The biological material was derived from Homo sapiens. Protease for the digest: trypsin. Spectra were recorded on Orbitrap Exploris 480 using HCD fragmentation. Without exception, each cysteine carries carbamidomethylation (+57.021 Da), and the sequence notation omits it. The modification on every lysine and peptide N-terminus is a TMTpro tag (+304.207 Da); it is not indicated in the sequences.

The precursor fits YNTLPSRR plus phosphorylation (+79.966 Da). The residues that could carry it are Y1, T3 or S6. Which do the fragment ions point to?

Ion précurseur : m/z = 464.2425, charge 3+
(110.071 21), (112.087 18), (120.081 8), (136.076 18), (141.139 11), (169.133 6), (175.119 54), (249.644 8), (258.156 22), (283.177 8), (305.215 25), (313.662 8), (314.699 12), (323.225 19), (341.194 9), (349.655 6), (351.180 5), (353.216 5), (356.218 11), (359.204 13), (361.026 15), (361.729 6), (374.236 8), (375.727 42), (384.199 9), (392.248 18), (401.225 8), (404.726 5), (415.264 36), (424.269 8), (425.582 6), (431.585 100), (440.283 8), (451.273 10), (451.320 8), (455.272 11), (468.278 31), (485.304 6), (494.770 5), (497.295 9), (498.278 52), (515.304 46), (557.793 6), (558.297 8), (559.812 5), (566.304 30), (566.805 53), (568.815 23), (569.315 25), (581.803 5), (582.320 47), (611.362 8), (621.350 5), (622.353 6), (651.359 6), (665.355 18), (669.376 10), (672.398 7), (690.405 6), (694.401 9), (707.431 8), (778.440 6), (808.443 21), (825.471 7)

What is seen for b_1 at 468.278 and b_2 at 582.320 fits T3 and does not fit Y1. Putting the modification on T3 matches y_4^2 at 258.156, y_5^2 at 314.699 and y_4 at 515.304; putting it on S6 does not. With the modification at T3, the peptide reads YNT(+79.97)LPSRR.

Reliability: 0.99
What each peak is: 112.087 imm R-17; 136.076 imm Y; 175.119 y_1; 249.644 y_4-17^2; 258.156 y_4^2; 305.215 intact tag; 314.699 y_5^2; 341.194 PSR internal; 356.218 y_6-98^2; 401.225 y_3-17; 431.585 prec-98^3; 440.283 a_1; 468.278 b_1; 497.295 y_4-18; 498.278 y_4-17; 515.304 y_4; 582.320 b_2; 611.362 y_5-17; 665.355 b_3-98; 778.440 b_4-98; 825.471 y_7-98